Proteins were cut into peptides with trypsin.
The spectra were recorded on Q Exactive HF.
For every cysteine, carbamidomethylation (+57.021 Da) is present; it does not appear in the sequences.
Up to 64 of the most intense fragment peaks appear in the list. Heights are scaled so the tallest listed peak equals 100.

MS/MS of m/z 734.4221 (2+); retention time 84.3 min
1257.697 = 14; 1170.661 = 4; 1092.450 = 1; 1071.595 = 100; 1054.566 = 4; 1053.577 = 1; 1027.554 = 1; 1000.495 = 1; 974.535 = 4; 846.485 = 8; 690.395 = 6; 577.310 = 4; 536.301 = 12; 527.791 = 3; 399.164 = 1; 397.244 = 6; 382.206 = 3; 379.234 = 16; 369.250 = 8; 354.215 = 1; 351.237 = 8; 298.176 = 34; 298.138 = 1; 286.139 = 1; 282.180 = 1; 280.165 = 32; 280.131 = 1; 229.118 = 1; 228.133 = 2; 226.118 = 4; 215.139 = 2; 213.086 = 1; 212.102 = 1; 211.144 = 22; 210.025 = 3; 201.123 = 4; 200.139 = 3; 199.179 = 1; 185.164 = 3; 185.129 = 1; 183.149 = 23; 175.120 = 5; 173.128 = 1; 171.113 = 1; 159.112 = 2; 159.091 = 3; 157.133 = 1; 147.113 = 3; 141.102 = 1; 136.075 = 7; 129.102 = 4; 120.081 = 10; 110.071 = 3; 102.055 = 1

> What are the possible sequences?
PLSVPQGVIGLMTR [99%]

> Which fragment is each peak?
int. IG (171.113) | int. LS-CO (173.128) | y1 (175.120) | a2 (183.149) | int. LS (201.123) | b2 (211.144) | int. PQ (226.118) | b3-H2O (280.165) | b3 (298.176) | a4 (369.250) | b4-H2O (379.234) | int. VPQG (382.206) | b4 (397.244) | y10-NH3(2+) (527.791) | y10(2+) (536.301) | y5 (577.310) | y6 (690.395) | y8 (846.485) | y9 (974.535) | y10-H2O (1053.577) | y10-NH3 (1054.566) | y10 (1071.595) | y11 (1170.661) | y12 (1257.697)

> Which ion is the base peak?
m/z 1071.595: y10, the last 10 residues (PQGVIGLMTR), charge 1+.

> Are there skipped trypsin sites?
None were missed.

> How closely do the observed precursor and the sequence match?
The mass error is +1.2 ppm, as the calculated m/z is 734.4212.